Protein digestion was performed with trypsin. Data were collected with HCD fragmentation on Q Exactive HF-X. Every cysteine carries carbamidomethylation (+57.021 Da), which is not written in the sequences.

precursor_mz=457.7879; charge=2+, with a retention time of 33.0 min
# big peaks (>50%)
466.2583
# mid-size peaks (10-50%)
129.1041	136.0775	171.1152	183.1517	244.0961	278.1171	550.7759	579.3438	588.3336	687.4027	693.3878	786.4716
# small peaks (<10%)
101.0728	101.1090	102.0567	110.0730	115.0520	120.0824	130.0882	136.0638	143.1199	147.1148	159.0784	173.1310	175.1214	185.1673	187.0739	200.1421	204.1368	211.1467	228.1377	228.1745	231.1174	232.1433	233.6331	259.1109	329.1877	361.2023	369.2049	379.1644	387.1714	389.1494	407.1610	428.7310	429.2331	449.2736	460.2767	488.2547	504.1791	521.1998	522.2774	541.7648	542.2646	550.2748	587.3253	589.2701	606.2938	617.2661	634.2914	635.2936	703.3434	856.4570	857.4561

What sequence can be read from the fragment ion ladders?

The precursor at m/z 457.7879 with charge 2+ has a neutral mass of 913.561 Da.

y-ion series, C-terminus onward, starting at 19.018 (water plus a proton):
y1 175.1214: +156.1036 = R
y2 361.2023: +186.0809 = W
y3 460.2767: +99.0744 = V
y4 588.3336: +128.0569 = Q
y5 687.4027: +99.0691 = V
y6 786.4716: +99.0689 = V
What remains between the final y ion and the whole peptide (MH+)? 128.10 = K

The matched peptide is KVVQVWR, calculated mass 913.550 Da.

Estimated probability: 99%
Peaks accounted for: 687.40 = y5, 786.47 = y6, 588.33 = y4, 175.12 = y1, 101.07 = Imm-Q, 449.27 = precursor-NH3 2+, 460.28 = y3, 211.15 = b2-NH3, 101.11 = a1, 228.17 = b2, 361.20 = y2